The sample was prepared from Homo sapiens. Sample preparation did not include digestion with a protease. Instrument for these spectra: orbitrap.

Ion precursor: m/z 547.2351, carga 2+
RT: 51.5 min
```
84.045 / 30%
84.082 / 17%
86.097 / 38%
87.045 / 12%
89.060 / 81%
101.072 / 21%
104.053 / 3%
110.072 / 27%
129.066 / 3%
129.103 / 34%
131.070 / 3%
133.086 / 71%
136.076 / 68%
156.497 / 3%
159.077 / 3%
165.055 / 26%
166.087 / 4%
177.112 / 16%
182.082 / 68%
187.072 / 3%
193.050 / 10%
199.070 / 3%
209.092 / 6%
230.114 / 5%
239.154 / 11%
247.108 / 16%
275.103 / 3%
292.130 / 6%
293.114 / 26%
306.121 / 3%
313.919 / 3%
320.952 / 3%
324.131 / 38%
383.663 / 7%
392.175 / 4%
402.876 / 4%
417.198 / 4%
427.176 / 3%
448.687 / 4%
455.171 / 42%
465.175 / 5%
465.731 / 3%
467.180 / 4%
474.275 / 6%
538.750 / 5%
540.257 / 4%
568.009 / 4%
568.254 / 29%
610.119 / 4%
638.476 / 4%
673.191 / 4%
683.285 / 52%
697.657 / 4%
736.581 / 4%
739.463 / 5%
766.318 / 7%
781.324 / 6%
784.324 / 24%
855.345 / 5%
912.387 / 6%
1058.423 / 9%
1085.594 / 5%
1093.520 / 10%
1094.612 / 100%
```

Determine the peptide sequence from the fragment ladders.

With m/z 547.2351 and charge 2+, the precursor has a neutral mass of 1092.456 Da.

b ions, from the N-terminus, starting at a proton (1.007):
b 187.072: +186.065 = a gap consistent with W, or A + D, or E + G
b 324.131: +137.059 = H
b 455.171: +131.040 = M
b 568.254: +113.083 = L/I
b 683.285: +115.031 = D
b 784.324: +101.039 = T
b 912.387: +128.063 = Q
The last b ion falls 163.07 short of MH+ minus water, which corresponds to Y

That gives (186.065 Da)HMLDTQY; these steps do not settle the rest. I and L are not distinguished.

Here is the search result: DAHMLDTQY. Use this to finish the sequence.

186.065 Da is DA, whose residues add up to 186.064.
The peptide's calculated mass is 1092.455 Da.

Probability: 0.99
Assigned peaks: 84.045 (imm Q-17), 86.097 (imm L/I), 101.072 (imm Q), 104.053 (imm M), 110.072 (imm H), 136.076 (imm Y), 159.077 (a2), 182.082 (y1), 187.072 (b2), 230.114 (int(TQ)), 292.130 (y2-18), 293.114 (y2-17), 306.121 (b3-18), 324.131 (b3), 383.663 (b7-18(2+)), 427.176 (a4), 455.171 (b4), 540.257 (a5), 568.254 (b5), 683.285 (b6), 766.318 (b7-18), 784.324 (b7), 912.387 (b8)